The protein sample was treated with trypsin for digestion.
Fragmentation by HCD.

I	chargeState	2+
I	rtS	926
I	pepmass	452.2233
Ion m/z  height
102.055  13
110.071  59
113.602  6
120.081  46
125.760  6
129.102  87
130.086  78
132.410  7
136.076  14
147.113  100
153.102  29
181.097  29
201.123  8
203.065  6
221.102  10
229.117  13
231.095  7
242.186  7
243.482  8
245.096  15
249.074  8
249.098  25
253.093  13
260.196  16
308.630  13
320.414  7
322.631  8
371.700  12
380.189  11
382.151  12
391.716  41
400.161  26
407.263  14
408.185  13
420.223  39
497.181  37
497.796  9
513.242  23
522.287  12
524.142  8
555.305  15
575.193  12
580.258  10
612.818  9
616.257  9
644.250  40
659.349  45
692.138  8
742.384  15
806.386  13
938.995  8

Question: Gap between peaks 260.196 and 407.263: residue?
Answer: The difference is 147.067, which corresponds to phenylalanine (F), residue mass 147.068.

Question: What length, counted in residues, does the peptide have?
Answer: Number of residues: 7.

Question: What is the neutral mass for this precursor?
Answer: Mass (neutral) 902.432 Da, computed as (m/z − 1.00728) × 2.

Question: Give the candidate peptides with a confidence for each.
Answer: PM(+15.99)HDFLK (prob. 99%)

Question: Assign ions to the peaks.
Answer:
  110.071 immonium H
  120.081 immonium F
  129.102 y1-H2O
  130.086 y1-NH3
  147.113 y1
  181.097 b2-CH4SO
  242.186 y2-H2O
  245.096 b2
  249.098 b4^2
  253.093 internal HD
  260.196 y2
  322.631 b5^2
  382.151 b3
  400.161 internal HDF
  407.263 y3
  420.223 precursor-CH4SO^2
  497.181 b4
  513.242 internal HDFL
  522.287 y4
  616.257 a5
  644.250 b5
  659.349 y5
  742.384 y6-CH4SO
  806.386 y6

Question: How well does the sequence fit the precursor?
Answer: The deviation from the calculated m/z of 452.2233 is 0.0 ppm.

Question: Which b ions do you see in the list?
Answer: b2, b3, b4 and b5.

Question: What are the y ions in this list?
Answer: y1, y2, y3, y4, y5 and y6.

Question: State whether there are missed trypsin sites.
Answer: Missed cleavages: none.